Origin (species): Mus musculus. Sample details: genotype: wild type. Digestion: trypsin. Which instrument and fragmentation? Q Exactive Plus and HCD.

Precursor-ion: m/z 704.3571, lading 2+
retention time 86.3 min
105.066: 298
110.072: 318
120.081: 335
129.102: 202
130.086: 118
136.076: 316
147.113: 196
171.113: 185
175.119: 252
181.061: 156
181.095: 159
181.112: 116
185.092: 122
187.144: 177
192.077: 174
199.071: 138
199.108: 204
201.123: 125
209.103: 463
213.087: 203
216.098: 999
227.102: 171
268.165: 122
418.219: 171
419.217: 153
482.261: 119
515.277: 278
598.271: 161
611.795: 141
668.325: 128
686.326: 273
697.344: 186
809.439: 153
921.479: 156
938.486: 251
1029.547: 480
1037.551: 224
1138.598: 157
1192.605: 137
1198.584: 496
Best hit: SQYPEIEEVVSK
Estimated confidence: fairly high
Also possible: none
Explained intensity: 35%
Cleavages seen: 3 of 11
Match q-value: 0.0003
Source protein: NADH dehydrogenase [ubiquinone] 1 alpha subcomplex assembly factor 4 (Ndufaf4, Q9D1H6)
Protein's organism: Mus musculus
Neutral mass: 1406.700 Da
Interpreted peaks: y1-H2O (129.10) | y1-NH3 (130.09) | immonium Y (136.08) | y1 (147.11) | b2-NH3 (199.07) | b2 (216.10) | y9^2 (515.28) | internal PEIEE (598.27) | internal PEIEEV (697.34) | y9 (1029.55) | y10 (1192.61)